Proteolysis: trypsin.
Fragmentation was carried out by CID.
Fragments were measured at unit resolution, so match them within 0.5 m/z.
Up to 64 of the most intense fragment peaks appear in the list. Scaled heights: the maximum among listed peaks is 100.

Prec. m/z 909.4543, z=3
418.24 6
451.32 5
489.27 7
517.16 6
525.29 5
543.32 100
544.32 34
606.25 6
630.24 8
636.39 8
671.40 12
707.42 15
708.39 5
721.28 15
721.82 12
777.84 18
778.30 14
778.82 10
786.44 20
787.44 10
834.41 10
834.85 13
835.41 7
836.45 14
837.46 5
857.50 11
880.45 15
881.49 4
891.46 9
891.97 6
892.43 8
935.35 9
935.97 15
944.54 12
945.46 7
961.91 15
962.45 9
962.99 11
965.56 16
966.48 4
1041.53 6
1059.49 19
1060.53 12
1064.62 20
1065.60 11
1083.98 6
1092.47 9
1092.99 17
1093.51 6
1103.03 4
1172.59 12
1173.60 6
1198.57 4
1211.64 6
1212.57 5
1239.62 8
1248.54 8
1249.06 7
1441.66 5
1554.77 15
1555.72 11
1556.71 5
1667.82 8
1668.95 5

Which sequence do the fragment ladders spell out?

At charge 3+, a precursor m/z of 909.4543 gives a neutral mass of 2725.341 Da.

Starting from water plus a proton (19.018), the y series reads from the C-terminus:
y? 543.32: +524.30 = a stretch of undetermined residues
y? 671.40: +128.08 = Q
y? 786.44: +115.04 = D
y? 857.50: +71.06 = A
y? 944.54: +87.04 = S
y? 1059.49: +114.95 = D
y? 1172.59: +113.10 = L/I
Beyond the last y ion, up to the whole peptide (MH+): 1553.76 = a stretch of undetermined residues

With a proton (1.007) as the starting point, the b ladder from the N-terminus reads:
b1 418.24: +417.23 = L/I with the terminal +304.21
b2 489.27: +71.03 = A
b3 636.39: +147.12 = F
b4 707.42: +71.03 = A
b5 836.45: +129.03 = E
b6 965.56: +129.11 = E
b7 1064.62: +99.06 = V
b8 1211.64: +147.02 = perhaps F, or M(+15.99)
b10 1441.66: +230.02 = maybe D + D, or E + T, or M + V; order not shown
b11 1554.77: +113.11 = L/I
b12 1667.82: +113.05 = L/I

Combined: [+304.2071]-LAFAEEV[147.02][230.02]LLDSADQ[524.30]. These steps give only the mass of each gap. Each L may be isoleucine.

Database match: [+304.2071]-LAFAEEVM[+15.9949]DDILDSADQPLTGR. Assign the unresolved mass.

M[+15.9949] accounts for the 147.02 gap (calc. 147.035).
DD accounts for the 230.02 gap (calc. 230.054).
PLTGR accounts for the 524.30 gap (calc. 524.307).
Whole peptide: calculated 2725.344 Da, measured 2725.341.

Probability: 0.99
Fragment ions:
ion	m/z
y5	543.32
y5 M+1	544.32
y7	786.44
b7	1064.62
y10	1059.49
b11++	777.84
b17++	1092.99
b6	965.56
b11	1554.77
b15-H2O++	961.91
b4	707.42
b5	836.45
b12++	834.85
y9	944.54
y11	1172.59
y10 M+1	1060.53
y6	671.40
b11 M+1	1555.72
b7 M+1	1065.60
y8	857.50
y7 M+1	787.44
b14++	935.35
b12	1667.82
b20++	1248.54
b3	636.39
b2	489.27
y9 M+1	945.46
b8	1211.64
y11 M+1	1173.60
b1	418.24
y10-H2O	1041.53
b13++	891.97
b4 M+1	708.39
b12 M+1	1668.95
b10	1441.66
y5-H2O	525.29
b5 M+1	837.46
b8 M+1	1212.57
b6 M+1	966.48